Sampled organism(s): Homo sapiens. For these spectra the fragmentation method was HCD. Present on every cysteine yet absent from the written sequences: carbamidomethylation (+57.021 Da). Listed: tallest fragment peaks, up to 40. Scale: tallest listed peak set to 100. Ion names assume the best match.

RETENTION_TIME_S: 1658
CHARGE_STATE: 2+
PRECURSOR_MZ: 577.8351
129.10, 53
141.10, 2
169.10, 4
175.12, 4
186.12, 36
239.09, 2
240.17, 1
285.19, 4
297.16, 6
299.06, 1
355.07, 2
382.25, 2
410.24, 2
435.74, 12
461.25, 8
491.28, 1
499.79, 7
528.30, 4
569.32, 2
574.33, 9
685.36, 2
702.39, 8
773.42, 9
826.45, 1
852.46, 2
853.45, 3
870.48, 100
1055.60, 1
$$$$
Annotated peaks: a2 129.10, PA-CO internal 141.10, PA internal 169.10, y1 175.12, GK internal 186.12, b3 285.19, PAQ internal 297.16, b4 382.25, PAQL internal 410.24, y8++ 435.74, y4 461.25, y9-NH3++ 491.28, y9++ 499.79, y10++ 528.30, precursor-NH3++ 569.32, y5 574.33, y6-NH3 685.36, y6 702.39, y7 773.42, y8-H2O 852.46, y8-NH3 853.45, y8 870.48
Proposed peptide: VGKPAQLGTQR (very strong)
Molecular formula: C49H87N17O15
Calculated monoisotopic mass: 1153.6568 Da
Error: -1.0 ppm
Backbone bonds with an ion: 8 of 10
Taxon: Homo sapiens
Precursor neutral mass: 1153.656 Da
Residues the ladder does not order: G8-Q10